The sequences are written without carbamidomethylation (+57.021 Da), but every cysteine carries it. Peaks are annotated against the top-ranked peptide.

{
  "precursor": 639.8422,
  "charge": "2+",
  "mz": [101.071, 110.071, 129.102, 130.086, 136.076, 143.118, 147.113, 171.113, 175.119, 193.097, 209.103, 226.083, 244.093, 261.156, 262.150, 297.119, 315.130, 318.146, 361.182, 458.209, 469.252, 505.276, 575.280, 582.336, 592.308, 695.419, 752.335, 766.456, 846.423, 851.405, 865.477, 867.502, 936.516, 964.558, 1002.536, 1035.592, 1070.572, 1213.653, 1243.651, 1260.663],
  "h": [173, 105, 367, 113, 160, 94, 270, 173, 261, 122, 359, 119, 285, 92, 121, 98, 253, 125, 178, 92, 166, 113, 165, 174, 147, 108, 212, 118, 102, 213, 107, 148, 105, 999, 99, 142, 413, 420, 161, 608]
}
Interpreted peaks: 147.113 is y1 +K, 261.156 is y2 +N, 469.252 is y4 +HA, 582.336 is y5 +L, 695.419 is y6 +I, 766.456 is y7 +A, 867.502 is y8 +T, 964.558 is y9 +P, 1035.592 is y10 +A, 244.093 is b2 +QD, 315.130 is b3 +A, 129.102 is y1-H2O, 130.086 is y1-NH3, 226.083 is b2-H2O, 297.119 is b3-H2O, 101.071 is a1, 209.103 is int HA, 110.071 is H immonium
Best candidate: QDAPTAILHANK
How sure: 0.99
Monoisotopic mass: 1277.6728 Da
Bonds covered: 9 of 11
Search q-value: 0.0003
Observed mass: 1277.670 Da

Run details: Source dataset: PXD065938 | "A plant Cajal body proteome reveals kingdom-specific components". The material is from Nicotiana benthamiana. The sample: material: leaf nuclear fractions and isolated Cajal bodies; extract: fluorescence-activated sorted nuclei and particles, crosslink reversed; method: label-free, Orbitrap Exploris 480, top20 HCD; pooled peak list. Digestion was done with trypsin. These are deconvoluted peaks, so an ion of higher charge, the precursor included, can appear at its 1+ m/z.